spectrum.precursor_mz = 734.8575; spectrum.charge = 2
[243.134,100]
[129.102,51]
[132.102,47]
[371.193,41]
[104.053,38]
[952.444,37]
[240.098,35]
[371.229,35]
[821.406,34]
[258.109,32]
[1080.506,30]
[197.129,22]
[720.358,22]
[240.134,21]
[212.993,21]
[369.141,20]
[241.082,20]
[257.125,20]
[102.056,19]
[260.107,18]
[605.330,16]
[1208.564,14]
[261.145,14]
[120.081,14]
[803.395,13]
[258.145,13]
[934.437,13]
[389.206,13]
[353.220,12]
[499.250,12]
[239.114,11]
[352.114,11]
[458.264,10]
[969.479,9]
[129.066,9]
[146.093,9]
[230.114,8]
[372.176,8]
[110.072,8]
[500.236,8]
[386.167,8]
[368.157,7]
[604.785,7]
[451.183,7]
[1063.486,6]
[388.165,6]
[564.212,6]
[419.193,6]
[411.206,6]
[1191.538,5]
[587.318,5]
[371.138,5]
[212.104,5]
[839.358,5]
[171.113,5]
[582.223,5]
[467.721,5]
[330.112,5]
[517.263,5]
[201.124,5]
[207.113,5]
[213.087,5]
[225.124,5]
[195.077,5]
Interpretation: KEISFDTMQQEL, probability 0.99
Elemental formula: C63H101N15O23S
Theoretical neutral mass: 1467.6915 Da
Precursor mass error: +6.1 ppm
Explained intensity: 75%
Bond coverage: 10 of 11
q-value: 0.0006
Source protein: Eukaryotic translation initiation factor 3 subunit M (EIF3M, Q7L2H7)
Position in protein: 290-301
Marked peaks: 243.134 [y2-H2O+]; 132.102 [y1+]; 371.193 [y3-H2O+]; 104.053 [imm M]; 952.444 [b8+]; 240.098 [int. QE-H2O]; 371.229 [b3+]; 821.406 [b7+]; 258.109 [int. QE]; 1080.506 [b9+]; 720.358 [b6+]; 240.134 [b2-H2O+]; 257.125 [int. QQ]; 102.056 [imm E]; 260.107 [int. MQ]; 605.330 [b5+]; 1208.564 [b10+]; 261.145 [y2+]; 120.081 [imm F]; 803.395 [b7-H2O+]; 258.145 [b2+]; 934.437 [b8-H2O+]; 389.206 [y3+]; 353.220 [b3-H2O+]; 499.250 [y4-H2O+]; 458.264 [b4+]; 230.114 [int. QE-CO]; 372.176 [y3-NH3+]; 500.236 [y4-NH3+]; 386.167 [int. QQE]; 368.157 [int. QQE-H2O]; 604.785 [b10++]; 451.183 [int. SFDT]; 1063.486 [b9-NH3+]; 388.165 [int. MQQ]; 411.206 [b7++]; 1191.538 [b10-NH3+]; 587.318 [b5-H2O+]; 467.721 [b8-H2O++]; 517.263 [y4+]; 201.124 [int. IS]

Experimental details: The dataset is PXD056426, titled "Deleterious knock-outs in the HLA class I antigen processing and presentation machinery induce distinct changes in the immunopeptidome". Taxon: Homo sapiens. Conditions of this sample: strain: HAP1; material: cultured cells; extract: HLA class I immunopeptides (W6/32 immunoprecipitation). These peptides were analyzed without prior protease digestion. The mass spectrometer used was Q Exactive HF, with HCD as the fragmentation method.